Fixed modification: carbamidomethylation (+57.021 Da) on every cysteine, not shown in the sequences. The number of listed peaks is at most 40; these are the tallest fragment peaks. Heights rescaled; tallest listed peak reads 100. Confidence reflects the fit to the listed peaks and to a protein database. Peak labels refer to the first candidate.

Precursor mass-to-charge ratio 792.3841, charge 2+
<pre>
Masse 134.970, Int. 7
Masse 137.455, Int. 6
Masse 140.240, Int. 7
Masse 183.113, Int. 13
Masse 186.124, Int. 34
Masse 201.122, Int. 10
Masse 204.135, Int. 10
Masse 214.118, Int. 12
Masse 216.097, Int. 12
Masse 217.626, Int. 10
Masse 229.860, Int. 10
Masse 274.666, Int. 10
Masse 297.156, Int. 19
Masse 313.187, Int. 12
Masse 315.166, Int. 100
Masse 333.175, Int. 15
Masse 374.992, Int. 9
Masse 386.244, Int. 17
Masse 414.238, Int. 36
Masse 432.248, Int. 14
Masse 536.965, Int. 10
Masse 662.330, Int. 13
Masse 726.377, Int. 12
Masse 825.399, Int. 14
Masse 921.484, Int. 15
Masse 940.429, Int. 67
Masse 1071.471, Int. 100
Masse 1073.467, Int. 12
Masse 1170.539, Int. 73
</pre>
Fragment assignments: 1071.471 [y9] | 315.166 [b3] | 1170.539 [y10] | 940.429 [y8] | 414.238 [b4] | 186.124 [y2-H2O] | 297.156 [b3-H2O] | 386.244 [a4] | 333.175 [y3] | 432.248 [y4] | 825.399 [y7] | 662.330 [y6] | 183.113 [b2-H2O] | 216.097 [int. TN] | 214.118 [int. NV] | 313.187 [int. NVV] | 201.122 [b2] | 204.135 [y2]
Rank 1: VTNVVMN(+0.98)YTEVEGK (prob. 99%)
Modified residues: deamidation on N7
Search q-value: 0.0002
Order taken from the database: V1-T2, T9-E10, G13-K14

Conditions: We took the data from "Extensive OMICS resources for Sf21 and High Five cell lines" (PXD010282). Organisms in this study: Spodoptera frugiperda and Trichoplusia ni. Sample conditions: strain: High Five; material: cells; extract: tryptic peptides, high pH reversed-phase prefractionated; method: MaxQuant Andromeda peak list, HCD FTMS. Enzyme: trypsin. Where isotope peaks gave a fragment's charge, it was converted to its singly charged m/z.